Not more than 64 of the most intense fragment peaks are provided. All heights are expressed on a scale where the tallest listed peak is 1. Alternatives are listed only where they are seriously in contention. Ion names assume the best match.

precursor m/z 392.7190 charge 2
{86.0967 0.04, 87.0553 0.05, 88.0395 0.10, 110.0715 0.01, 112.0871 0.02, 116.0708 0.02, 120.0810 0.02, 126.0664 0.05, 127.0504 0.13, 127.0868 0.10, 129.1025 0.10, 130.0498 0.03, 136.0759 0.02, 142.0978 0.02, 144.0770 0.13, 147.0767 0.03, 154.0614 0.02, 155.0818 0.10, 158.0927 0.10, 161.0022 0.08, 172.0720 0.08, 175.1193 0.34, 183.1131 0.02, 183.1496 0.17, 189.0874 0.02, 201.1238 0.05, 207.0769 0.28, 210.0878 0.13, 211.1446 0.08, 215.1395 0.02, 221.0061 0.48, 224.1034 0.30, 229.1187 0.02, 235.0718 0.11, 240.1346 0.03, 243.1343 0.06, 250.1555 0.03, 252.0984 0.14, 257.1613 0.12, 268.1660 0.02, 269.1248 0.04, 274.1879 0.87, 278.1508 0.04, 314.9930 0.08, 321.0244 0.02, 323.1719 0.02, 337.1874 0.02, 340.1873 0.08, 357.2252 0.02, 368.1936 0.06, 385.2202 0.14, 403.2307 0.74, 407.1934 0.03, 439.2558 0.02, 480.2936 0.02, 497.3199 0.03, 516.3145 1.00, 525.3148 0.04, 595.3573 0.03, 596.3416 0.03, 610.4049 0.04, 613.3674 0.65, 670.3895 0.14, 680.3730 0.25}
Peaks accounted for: y1 (175.1193), y2 (274.1879), y3 (403.2307), y4 (516.3145), y5 (613.3674), y6 (670.3895), b2 (172.0720), b3 (269.1248), y1-NH3 (158.0927), y2-NH3 (257.1613), y3-H2O (385.2202), y5-H2O (595.3573), y5-NH3 (596.3416), b2-H2O (154.0614), b3-NH3 (252.0984), a1 (87.0553), a2 (144.0770), int(GP-CO) (127.0868), int(GP) (155.0818), int(PL-CO) (183.1496), int(EV-CO) (201.1238), int(PL) (211.1446), int(LE-CO) (215.1395), int(EV) (229.1187), int(LE) (243.1343), int(GPL) (268.1660), int(PLE) (340.1873), int(PLEV) (439.2558), imm. L/I (86.0967), imm. R-NH3 (112.0871)
Assignment: NGPLEVR
Assignment confidence: almost certain, 99%
Modified residues: none
Molecular formula: C33H57N11O11
Theoretical neutral mass: 783.4239 Da
Mass error: -0.6 ppm
Bond coverage: 6 of 6
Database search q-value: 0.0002
Specificity: one end was not made by the enzyme

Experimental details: Sample from Caenorhabditis elegans. Conditions of this sample: strain: syp-4::ha(ie29); gfp::cosa-1(meIs8); genotype: HA-tagged SYP-4, GFP-tagged COSA-1; material: meiotic nuclei from germline; time: young adult (48 hours after L1); medium: peptone-enriched nematode growth medium with E. coli OP50; treatment: bait: anti-HA antibody (SYP-4::HA); extract: anti-HA immunoprecipitation, in-gel digestion. enzyme=chymotrypsin.